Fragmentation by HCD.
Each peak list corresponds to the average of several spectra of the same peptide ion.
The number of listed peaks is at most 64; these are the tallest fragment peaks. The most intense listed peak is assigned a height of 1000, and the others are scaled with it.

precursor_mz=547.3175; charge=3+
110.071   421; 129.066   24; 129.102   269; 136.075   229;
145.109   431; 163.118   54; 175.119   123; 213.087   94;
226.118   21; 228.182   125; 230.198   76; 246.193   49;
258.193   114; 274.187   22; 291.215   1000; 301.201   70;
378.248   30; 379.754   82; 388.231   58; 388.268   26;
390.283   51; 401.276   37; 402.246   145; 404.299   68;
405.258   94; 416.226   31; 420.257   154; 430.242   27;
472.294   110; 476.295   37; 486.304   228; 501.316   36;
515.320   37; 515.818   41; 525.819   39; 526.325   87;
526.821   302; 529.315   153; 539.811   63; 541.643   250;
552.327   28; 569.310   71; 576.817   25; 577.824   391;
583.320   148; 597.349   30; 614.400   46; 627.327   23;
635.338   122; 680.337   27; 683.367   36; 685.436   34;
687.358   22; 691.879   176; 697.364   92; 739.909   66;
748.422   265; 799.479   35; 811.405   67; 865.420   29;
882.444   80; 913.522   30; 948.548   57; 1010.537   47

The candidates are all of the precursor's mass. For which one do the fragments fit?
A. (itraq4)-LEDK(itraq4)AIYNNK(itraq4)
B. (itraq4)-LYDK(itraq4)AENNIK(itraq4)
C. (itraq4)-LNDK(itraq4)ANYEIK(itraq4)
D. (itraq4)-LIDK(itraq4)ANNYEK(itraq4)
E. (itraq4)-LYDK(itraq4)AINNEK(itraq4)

D. Number of matched b and y ions: 4 for A, 4 for B, 4 for C, 14 for D and 4 for E.

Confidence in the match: secure, 99%
Matched peaks:
291.215 → y1
145.109 → cleaved tag
577.824 → y7++
541.643 → parent-NH3+++
136.075 → Y immonium
486.304 → b3
691.879 → y9++
420.257 → y2
529.315 → b7++
583.320 → y3
402.246 → y2-H2O
635.338 → y8++
258.193 → b1
472.294 → b6++
697.364 → y4
379.754 → b4++
882.444 → y6
230.198 → a1
569.310 → y7-NH3++
811.405 → y5
388.231 → int(DK(itraq4))
683.367 → y9-NH3++
501.316 → int(IDK(itraq4))
865.420 → y6-NH3
680.337 → y4-NH3
274.187 → y1-NH3